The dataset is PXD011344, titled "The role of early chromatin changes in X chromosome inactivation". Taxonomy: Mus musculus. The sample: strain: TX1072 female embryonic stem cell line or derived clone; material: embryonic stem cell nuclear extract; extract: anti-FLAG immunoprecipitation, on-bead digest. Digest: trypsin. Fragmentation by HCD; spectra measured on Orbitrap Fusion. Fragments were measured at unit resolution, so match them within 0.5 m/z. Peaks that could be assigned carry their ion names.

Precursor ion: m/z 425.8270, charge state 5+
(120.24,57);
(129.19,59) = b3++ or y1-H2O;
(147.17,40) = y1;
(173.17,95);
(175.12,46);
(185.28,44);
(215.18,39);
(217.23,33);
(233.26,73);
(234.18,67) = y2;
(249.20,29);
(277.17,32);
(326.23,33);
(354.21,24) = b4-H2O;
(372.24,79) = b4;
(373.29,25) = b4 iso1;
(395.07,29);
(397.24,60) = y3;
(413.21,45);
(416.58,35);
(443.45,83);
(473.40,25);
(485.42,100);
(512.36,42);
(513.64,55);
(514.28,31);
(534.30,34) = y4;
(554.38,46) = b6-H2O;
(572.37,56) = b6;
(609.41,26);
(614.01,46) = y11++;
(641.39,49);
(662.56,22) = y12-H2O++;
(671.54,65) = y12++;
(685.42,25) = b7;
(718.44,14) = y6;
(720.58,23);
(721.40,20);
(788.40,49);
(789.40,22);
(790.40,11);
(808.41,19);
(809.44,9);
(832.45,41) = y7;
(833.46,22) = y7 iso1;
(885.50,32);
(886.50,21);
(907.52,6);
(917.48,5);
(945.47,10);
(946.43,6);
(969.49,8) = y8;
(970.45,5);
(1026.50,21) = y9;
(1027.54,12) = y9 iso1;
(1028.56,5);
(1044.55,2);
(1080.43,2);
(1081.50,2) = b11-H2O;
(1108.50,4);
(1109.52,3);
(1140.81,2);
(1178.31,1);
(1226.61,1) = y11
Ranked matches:
#1 KGADLSLVDSLGHNALHYSK	confident, 99%
Molecular formula: C93H149N27O30
Monoisotopic mass: 2124.0964 Da
Cleavages seen: 13 of 19
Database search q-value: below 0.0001
Source protein: Ankycorbin (Rai14, Q9EP71)
Organism: Mus musculus
Precursor neutral mass: 2124.099 Da